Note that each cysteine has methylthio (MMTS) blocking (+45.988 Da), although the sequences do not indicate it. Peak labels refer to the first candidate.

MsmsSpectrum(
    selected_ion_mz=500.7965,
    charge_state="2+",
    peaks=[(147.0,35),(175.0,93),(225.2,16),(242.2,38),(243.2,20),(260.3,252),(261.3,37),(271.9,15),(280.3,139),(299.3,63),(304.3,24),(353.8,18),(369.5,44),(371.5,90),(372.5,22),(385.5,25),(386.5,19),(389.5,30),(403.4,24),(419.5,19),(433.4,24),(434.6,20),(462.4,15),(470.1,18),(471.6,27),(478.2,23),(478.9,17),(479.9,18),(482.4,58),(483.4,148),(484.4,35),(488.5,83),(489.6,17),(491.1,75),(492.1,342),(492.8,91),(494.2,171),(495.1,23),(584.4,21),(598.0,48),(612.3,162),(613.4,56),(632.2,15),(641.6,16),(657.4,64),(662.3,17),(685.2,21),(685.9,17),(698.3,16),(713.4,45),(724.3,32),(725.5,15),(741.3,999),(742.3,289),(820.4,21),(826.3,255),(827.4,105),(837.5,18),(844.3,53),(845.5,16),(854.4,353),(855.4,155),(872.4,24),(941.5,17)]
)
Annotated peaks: 147.0 (y1), 260.3 (y2), 483.4 (b4), 484.4 (b4 isotope), 492.1 (precursor-H2O++), 584.4 (a5), 612.3 (b5), 613.4 (b5 isotope), 724.3 (b6-NH3), 725.5 (b6-NH3 isotope), 741.3 (b6), 742.3 (b6 isotope), 826.3 (y7-H2O or a7), 854.4 (b7), 855.4 (b7 isotope)
Top hit: RLVNEEIK - very likely, 90%
Molecular formula: C43H77N13O14 | Theoretical neutral mass: 999.5713 Da | Precursor error: +7.1 ppm | Matched intensity: 62% | Bond coverage: 4 of 7 | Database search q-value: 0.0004

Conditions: Origin (species): Bemisia tabaci. Whole-body proteomes of nine laboratory-reared whitefly populations from two cryptic species (MEAM1 and MED) differing in their ability to transmit Tomato yellow leaf curl virus were compared. The aim was to find insect and bacterial symbiont proteins associated with efficient virus transmission, with three biological and three technical replicates per population. Sample conditions: material: whole adult insects; medium: cotton seedlings. Enzyme used for proteolysis: trypsin. Measurements were performed with LTQ Orbitrap Velos as the instrument. Fragments were measured at unit resolution, so match them within 0.5 m/z.